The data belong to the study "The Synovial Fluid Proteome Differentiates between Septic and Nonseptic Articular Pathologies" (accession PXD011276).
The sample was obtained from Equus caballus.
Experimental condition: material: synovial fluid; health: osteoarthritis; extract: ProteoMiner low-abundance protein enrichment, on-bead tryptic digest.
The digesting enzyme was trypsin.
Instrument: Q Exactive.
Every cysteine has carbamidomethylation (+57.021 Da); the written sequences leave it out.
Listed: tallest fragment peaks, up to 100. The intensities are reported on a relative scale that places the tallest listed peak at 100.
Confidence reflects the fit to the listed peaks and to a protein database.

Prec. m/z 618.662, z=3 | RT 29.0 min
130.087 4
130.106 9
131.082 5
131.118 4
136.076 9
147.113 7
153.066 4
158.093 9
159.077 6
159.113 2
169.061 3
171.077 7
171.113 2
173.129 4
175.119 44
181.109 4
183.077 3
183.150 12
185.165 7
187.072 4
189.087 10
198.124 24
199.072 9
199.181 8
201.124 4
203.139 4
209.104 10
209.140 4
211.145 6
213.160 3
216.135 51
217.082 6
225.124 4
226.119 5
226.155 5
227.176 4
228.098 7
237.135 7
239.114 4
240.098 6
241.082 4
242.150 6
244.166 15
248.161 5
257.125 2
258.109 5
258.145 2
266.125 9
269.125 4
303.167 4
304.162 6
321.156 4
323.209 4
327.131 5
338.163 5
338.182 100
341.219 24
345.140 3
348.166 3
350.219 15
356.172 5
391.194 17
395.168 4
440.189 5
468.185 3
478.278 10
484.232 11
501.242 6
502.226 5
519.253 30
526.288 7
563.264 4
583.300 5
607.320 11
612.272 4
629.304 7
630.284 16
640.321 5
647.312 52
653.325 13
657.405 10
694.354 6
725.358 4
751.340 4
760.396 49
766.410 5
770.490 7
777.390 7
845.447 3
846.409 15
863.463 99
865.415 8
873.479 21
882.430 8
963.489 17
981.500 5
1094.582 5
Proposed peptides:
1. IVHQESTSVLLQQSER, 99%
Molecular formula: C78H132N24O28; Matched intensity: 35%; From protein: Desmoglein 2 (DSG2, A0A3Q2ICB7); Residues: 609-624; Protein's organism: Equus caballus; Precursor neutral mass: 1852.964 Da; Order taken from the database: I1-V2, T7-S8
Ions assigned:
y1-NH3	158.093
y1	175.119
a2	185.165
b2	213.160
y2	304.162
internal QES-H2O	327.131
internal QES	345.140
b3	350.219
y3	391.194
internal HQE	395.168
b4	478.278
y4-H2O	501.242
y4-NH3	502.226
y4	519.253
b5	607.320
y5-H2O	629.304
y5-NH3	630.284
y5	647.312
b6	694.354
y6	760.396
b7-H2O	777.390
y7	873.479
b8	882.430
b9-H2O	963.489
b9	981.500
b10	1094.582